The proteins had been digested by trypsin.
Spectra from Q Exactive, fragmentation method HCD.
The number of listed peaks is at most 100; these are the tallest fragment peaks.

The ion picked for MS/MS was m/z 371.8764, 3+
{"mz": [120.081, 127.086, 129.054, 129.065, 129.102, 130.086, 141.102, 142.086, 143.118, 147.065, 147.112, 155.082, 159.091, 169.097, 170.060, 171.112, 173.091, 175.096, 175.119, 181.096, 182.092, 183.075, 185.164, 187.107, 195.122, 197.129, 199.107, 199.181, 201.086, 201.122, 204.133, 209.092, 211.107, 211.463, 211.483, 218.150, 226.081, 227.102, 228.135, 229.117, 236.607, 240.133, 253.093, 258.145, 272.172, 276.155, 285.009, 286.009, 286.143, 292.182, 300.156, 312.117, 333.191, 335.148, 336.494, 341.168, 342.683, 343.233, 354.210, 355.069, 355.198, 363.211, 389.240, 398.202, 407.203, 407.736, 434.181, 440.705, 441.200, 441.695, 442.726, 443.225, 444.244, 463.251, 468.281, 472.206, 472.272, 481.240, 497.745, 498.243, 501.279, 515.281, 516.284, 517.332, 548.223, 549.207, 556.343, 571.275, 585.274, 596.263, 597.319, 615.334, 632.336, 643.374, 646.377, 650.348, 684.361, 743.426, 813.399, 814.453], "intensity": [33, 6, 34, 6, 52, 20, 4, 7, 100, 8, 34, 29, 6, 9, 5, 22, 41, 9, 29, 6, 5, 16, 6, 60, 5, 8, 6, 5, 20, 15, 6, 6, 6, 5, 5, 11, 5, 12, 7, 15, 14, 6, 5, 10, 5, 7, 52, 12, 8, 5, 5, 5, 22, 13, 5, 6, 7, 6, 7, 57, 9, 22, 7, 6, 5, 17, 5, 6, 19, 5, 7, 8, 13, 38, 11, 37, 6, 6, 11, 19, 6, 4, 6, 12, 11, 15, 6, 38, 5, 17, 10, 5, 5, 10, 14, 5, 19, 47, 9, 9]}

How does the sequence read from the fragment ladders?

Converting the precursor at m/z 371.8764 (3+) to neutral mass gives 1112.607 Da.

From the C-terminus, the y series, with water plus one proton (19.018) as its origin:
y1 147.112: +128.094 = K
y2 276.155: +129.043 = E
y3 389.240: +113.085 = L/I
y4 517.332: +128.092 = K
y5 646.377: +129.045 = E
y6 743.426: +97.049 = P
Delta (MH+ - last y): 370.19 = residues left unassigned

b-ion series, N-terminus onward, starting at 1.007 (a proton):
b2 171.112: +170.105 = a gap that fits A + V, or G + L/I (order open)
b3 300.156: +129.044 = E

From b 300.156, y 743.426 and the neutral mass: 71.04 = A

Result: <170.105>EAPEKLEK, incomplete where a mass is shown. L stands for leucine or isoleucine, which have the same mass.

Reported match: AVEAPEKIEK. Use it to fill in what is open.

170.105 = AV (calculated 170.106)
Peptide mass: 1112.608 Da (calculated).

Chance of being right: 99%
What each peak is:
129.102: y1-18
130.086: y1-17
143.118: a2
147.112: y1
171.112: b2
195.122: y3^2
258.145: y2-18
276.155: y2
300.156: b3
355.198: int(PEK)
363.211: y6-18^2
389.240: y3
407.736: y7^2
463.251: y8-18^2
468.281: int(PEKI)
517.332: y4
597.319: int(PEKIE)
646.377: y5
743.426: y6